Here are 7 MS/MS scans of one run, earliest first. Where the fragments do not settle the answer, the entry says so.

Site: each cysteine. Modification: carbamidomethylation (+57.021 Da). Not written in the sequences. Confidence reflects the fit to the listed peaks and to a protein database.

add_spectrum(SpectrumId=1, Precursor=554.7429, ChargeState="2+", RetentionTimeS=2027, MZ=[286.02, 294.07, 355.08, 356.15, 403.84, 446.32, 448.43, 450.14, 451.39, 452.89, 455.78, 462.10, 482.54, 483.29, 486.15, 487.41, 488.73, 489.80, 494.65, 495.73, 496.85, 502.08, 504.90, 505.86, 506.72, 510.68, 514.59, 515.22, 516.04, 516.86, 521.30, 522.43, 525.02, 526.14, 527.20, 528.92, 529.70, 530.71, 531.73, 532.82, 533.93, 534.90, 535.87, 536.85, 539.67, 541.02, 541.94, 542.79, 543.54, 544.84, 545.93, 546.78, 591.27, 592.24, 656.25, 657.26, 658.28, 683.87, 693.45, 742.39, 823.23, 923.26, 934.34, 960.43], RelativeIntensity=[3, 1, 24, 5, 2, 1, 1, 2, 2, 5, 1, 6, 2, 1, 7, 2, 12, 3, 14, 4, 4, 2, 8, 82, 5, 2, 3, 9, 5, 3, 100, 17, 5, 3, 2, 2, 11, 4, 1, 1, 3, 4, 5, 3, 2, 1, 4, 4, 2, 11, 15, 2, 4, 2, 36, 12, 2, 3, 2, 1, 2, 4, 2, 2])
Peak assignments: none made
Best match: not identified

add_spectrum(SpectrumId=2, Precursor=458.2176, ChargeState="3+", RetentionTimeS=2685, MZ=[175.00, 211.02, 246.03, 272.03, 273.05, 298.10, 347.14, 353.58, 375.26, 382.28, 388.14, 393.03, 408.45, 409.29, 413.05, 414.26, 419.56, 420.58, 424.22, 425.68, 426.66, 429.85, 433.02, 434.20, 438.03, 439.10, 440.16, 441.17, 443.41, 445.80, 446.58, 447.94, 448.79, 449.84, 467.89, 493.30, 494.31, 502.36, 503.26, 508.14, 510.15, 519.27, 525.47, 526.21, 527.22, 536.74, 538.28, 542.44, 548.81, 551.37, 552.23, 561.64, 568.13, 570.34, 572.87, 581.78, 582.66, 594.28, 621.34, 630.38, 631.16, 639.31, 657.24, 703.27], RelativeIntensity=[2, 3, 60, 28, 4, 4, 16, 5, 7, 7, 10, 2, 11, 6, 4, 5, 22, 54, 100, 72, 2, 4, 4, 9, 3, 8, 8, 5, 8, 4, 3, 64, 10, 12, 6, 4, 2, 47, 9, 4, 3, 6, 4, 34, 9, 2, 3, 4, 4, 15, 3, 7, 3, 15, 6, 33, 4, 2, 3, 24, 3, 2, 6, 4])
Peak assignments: [(175.00, "y_1+"), (272.03, "y_2+"), (439.10, "y_3+"), (424.22, "y_6++"), (538.28, "y_8++"), (581.78, "y_9++"), (630.38, "y_10++"), (420.58, "y_10+++"), (211.02, "b_2+"), (298.10, "b_3+"), (526.21, "b_5+"), (551.37, "b_9++"), (502.36, "b_9-H3PO4++"), (388.14, "y_9+++ or y_10-H3PO4+++"), (425.68, "precursor-H3PO4+++"), (527.22, "b_5+ isotope")]
Best match: LPSLDHRDS[Phospho]PR - 0.80; alternatively something unlisted - 0.20

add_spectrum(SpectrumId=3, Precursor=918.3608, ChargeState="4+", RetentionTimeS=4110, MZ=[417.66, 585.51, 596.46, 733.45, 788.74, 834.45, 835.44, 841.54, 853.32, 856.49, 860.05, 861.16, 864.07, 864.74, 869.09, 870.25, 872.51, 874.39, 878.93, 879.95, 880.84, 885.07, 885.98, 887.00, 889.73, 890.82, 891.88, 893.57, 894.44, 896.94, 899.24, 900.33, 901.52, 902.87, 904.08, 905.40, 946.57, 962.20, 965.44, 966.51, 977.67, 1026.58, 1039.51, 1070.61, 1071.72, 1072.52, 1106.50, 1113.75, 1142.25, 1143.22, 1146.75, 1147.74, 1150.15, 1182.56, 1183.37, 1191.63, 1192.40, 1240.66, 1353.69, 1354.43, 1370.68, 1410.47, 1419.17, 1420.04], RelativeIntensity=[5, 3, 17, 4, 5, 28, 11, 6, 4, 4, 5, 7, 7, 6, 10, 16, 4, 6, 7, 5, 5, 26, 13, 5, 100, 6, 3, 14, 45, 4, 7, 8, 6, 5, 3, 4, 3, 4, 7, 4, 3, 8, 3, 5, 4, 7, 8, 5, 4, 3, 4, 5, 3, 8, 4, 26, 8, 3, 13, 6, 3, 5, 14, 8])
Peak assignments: [(834.45, "y_7+"), (965.44, "y_8+"), (1191.63, "y_10+"), (596.46, "y_10++"), (1142.25, "y_19++"), (1026.58, "b_20++"), (1106.50, "b_21++"), (1150.15, "b_22++"), (1353.69, "b_25++"), (1419.17, "b_26++"), (900.33, "b_9-NH3+"), (977.67, "b_20-H3PO4++"), (901.52, "b_9-NH3+ isotope"), (966.51, "y_8+ isotope")]
Best match: GPSSQEDESGGLEDS[Phospho]PDRGACST[Phospho]PEMPQFESVK - 0.35; alternatively GPSSQEDESGGLEDS[Phospho]PDRGACS[Phospho]TPEMPQFESVK - 0.20; alternatively GPSS[Phospho]QEDESGGLEDSPDRGACST[Phospho]PEMPQFESVK - 0.05; alternatively GPS[Phospho]SQEDESGGLEDSPDRGACST[Phospho]PEMPQFESVK - 0.05; alternatively something unlisted - 0.35

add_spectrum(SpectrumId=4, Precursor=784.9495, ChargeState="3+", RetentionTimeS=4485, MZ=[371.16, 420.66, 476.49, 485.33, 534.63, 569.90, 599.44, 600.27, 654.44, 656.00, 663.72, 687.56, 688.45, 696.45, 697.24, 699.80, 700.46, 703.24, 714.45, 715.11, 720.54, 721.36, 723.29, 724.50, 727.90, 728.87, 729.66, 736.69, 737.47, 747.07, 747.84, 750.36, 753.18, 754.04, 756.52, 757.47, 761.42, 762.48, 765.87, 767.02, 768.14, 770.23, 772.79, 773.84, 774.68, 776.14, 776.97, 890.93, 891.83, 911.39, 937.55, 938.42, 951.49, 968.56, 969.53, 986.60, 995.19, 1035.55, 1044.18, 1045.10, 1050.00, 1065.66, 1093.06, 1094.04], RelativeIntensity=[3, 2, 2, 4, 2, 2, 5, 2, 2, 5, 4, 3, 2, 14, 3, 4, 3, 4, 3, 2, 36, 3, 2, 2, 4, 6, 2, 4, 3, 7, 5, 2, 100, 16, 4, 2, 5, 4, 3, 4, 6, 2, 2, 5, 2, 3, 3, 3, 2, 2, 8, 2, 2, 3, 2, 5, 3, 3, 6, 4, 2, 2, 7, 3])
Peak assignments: none made
Best match: no peptide assigned

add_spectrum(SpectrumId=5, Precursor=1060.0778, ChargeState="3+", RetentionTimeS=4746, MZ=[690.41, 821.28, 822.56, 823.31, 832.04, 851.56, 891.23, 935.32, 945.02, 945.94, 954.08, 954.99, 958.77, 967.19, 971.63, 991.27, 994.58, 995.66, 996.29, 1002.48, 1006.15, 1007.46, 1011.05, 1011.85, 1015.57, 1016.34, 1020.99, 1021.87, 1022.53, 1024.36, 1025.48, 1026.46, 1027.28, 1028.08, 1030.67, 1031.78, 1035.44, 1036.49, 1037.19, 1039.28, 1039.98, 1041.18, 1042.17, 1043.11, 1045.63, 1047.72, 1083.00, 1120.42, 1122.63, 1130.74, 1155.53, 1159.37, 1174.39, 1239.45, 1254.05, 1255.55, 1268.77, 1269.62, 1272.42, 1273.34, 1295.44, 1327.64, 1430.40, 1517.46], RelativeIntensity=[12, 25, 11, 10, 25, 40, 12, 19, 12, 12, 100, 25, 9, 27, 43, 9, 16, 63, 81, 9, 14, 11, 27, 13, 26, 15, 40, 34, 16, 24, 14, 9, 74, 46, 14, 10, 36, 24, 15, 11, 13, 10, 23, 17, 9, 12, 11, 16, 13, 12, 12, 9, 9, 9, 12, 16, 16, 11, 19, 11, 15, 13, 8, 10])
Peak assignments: none made
Best match: unknown

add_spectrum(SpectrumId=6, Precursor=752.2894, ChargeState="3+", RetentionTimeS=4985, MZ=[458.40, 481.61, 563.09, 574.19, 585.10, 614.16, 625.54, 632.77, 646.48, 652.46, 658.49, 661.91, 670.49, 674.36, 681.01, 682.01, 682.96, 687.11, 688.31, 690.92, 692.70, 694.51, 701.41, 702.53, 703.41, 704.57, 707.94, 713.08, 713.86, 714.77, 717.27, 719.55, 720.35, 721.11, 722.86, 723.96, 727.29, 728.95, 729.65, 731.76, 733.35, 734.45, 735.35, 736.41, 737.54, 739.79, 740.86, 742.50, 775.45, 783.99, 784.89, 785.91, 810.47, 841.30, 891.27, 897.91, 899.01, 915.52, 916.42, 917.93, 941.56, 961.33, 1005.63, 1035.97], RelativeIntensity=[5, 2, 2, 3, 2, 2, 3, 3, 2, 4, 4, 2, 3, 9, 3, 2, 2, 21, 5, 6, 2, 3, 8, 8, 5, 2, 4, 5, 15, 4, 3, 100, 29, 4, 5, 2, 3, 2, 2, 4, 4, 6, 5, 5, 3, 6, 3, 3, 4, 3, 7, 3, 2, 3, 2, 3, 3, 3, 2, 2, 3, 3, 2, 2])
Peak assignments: none made
Best match: no confident match

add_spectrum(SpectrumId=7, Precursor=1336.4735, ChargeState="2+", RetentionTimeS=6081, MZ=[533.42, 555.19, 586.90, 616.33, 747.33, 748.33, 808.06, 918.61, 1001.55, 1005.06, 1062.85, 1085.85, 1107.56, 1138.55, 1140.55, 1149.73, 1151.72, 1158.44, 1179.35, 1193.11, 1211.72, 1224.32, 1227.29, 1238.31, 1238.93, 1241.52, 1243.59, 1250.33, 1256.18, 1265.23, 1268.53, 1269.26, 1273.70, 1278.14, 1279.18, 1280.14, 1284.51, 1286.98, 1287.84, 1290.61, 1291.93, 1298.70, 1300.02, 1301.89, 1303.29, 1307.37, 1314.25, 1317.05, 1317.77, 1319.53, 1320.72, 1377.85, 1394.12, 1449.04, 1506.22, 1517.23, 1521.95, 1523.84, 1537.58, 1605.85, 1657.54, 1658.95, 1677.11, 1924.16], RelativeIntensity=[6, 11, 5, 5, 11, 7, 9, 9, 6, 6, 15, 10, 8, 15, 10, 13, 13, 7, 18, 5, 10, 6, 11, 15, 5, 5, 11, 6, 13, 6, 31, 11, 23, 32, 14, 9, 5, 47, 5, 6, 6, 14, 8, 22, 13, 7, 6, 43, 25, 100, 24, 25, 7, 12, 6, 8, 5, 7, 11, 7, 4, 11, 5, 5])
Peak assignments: none made
Best match: no reliable match

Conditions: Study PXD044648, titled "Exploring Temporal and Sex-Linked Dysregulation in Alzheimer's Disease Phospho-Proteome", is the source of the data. The sample analysed here came from Mus musculus. Hippocampus lysed in 2% SDS with protease/phosphatase inhibitors, FASP digestion with LysC/trypsin, C18 desalting, TiO2 phosphopeptide enrichment; 300 ng injected, randomized; NanoAcquity UPLC with Orbitrap Elite LC-MS/MS. Protein digestion was performed with trypsin. Fragment spectra were generated by CID and measured on LTQ Orbitrap Elite. Expect fragment mass errors of up to 0.5 m/z.